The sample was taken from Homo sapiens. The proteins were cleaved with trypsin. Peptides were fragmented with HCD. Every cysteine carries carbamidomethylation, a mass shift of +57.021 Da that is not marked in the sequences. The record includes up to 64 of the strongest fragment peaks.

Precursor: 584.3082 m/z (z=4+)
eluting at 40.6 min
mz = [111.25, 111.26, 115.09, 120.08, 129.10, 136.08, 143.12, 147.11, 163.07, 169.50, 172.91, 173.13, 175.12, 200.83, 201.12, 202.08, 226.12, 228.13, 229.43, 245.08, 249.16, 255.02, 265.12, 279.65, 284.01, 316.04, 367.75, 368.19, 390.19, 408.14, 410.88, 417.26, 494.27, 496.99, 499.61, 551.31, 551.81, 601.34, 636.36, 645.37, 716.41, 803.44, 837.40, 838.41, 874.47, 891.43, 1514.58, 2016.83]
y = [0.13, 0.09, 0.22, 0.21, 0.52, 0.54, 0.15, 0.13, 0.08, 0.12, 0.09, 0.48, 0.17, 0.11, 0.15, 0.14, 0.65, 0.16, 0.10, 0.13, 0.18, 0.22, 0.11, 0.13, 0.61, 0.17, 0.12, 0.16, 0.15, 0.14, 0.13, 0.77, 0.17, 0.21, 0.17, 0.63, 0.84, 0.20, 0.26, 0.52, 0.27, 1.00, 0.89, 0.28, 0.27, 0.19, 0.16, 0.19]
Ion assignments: 147.11 (y_1); 417.26 (y_3); 645.37 (y_5); 716.41 (y_6); 803.44 (y_7); 874.47 (y_8); 551.31 (y_11++); 636.36 (y_13++); 499.61 (y_15+++); 837.40 (b_7); 129.10 (y_1-H2O); 173.13 (internal-TV-CO); 201.12 (internal-TV); 226.12 (internal-PQ); 228.13 (internal-AVG); 245.08 (internal-ED); 265.12 (internal-TY); 408.14 (internal-YED); 136.08 (immonium Y); 551.81 (y_11++ M+1)
Plausible peptides:
1) KTVTYEDPQAVGGLASALDNRK picked at isotope +1 - 90%
PTMs: none
Calculated monoisotopic mass: 2332.2023 Da
Intensity explained: 64%
Bond coverage: 9 of 21
Protein: TOM1-like protein 2 (TOM1L2, Q6ZVM7)
Protein positions: 400-421
Precursor neutral mass: 2333.204 Da (M+1 peak)